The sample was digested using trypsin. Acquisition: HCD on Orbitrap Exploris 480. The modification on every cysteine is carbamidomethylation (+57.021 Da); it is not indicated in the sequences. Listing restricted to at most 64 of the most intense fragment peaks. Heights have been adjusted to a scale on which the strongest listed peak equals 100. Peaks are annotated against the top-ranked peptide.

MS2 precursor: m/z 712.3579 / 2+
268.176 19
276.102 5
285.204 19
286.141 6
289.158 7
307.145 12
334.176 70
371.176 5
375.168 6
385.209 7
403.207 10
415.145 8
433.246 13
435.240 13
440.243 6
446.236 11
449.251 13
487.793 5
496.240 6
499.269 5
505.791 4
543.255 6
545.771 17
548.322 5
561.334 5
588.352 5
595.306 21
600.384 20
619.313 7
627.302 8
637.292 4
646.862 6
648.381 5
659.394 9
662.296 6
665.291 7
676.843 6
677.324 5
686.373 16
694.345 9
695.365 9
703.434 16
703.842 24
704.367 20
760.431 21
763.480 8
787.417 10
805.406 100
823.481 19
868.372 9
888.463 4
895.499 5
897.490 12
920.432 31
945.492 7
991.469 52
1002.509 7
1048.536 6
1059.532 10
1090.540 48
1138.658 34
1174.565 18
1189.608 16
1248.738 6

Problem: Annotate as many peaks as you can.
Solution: 286.141 -> int. VAD, 307.145 -> y2, 334.176 -> b3, 371.176 -> int. PCI, 385.209 -> int. VVAD, 403.207 -> y6 2+, 433.246 -> b4, 435.240 -> y3, 496.240 -> y8 2+, 499.269 -> int. PCIK, 545.771 -> y9 2+, 548.322 -> y4, 595.306 -> y10 2+, 619.313 -> b6, 676.843 -> y11 2+, 703.842 -> p-NH3 2+, 805.406 -> y6, 920.432 -> y7, 991.469 -> y8, 1090.540 -> y9, 1189.608 -> y10

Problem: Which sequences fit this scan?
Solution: AYVVADPCIKCK (very strong, 99%)
Looks chimeric with: KRPAVVGDQVVVR, charge 2, m/z 711.93; its peaks: 285.204 -> b2, 600.384 -> y5, 823.481 -> b8, 1138.658 -> y11, 1248.738 -> b12